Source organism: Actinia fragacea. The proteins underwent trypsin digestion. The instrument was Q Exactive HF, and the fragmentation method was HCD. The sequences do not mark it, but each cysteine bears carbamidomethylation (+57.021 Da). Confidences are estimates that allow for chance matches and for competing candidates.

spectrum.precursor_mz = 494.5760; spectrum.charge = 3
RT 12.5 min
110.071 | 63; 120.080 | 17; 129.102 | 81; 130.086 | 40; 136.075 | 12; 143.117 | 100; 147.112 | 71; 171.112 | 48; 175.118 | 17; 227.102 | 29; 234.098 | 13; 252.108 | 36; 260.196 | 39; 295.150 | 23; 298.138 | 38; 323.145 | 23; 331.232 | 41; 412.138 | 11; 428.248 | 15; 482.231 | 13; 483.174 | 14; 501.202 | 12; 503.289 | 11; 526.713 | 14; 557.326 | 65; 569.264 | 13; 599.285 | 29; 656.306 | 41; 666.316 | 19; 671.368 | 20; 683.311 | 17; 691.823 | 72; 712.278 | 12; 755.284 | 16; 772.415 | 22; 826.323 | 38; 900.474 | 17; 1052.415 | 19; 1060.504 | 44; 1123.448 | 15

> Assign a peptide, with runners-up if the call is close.
#1 VAGGHCQTNPEALK (prob. 0.99)

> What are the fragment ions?
147.11 is y1, 260.20 is y2, 331.23 is y3, 557.33 is y5, 671.37 is y6, 772.42 is y7, 900.47 is y8, 1060.50 is y9, 599.29 is y10++, 656.31 is y12++, 691.82 is y13++, 171.11 is b2, 129.10 is y1-H2O, 130.09 is y1-NH3, 683.31 is y13-NH3++, 143.12 is a2, 227.10 is int(PE), 252.11 is int(GGH), 298.14 is int(PEA), 323.15 is int(AGGH), 412.14 is int(GGHC), 483.17 is int(GHCQ), 110.07 is H immonium